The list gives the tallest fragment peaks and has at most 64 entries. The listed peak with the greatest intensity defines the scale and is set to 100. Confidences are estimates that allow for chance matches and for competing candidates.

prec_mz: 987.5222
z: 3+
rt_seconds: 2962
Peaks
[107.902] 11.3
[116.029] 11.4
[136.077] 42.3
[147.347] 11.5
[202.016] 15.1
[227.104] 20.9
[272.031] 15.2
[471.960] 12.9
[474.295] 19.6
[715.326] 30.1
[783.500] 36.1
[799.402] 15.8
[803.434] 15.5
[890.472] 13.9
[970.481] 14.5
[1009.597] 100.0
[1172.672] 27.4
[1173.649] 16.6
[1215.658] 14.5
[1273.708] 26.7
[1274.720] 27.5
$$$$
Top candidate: LDGSFLGLSPNLSTDAVTYPEPVIVDLK
Certainty: fairly high, 90%
Close rivals: none
PTMs: none; Formula: C135H214N30O44; Calculated mass: 2959.5430 Da; Bond coverage: 7 of 27; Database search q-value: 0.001; From protein: Type I-A CRISPR-associated protein Cas4/Csa1 (cas4a, A0A6N7IM04); Position in protein: 189-216; Order taken from the database: L1-L8, P10-V17, P20-E21, P22-I24, V25-K28
Fragment assignments:
* 474.295 = y4
* 783.500 = y7
* 1009.597 = y9
* 1172.672 = y10
* 1273.708 = y11
* 803.434 = b8
* 890.472 = b9
* 227.104 = internal PE
* 136.077 = imm Y
* 1274.720 = y11 M+1

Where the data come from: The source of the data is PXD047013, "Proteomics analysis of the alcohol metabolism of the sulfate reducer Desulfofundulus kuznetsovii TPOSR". The sample originates from Desulfofundulus sp. TPOSR. Recorded for this sample: strain: TPOSR (DSM 110707); genome: GCF_011393055.1; material: cells; treatment: lactate (20 mM) as electron donor; time: mid-exponential phase. Digest: trypsin. MS instrument: Orbitrap Exploris 480 | fragmentation: HCD.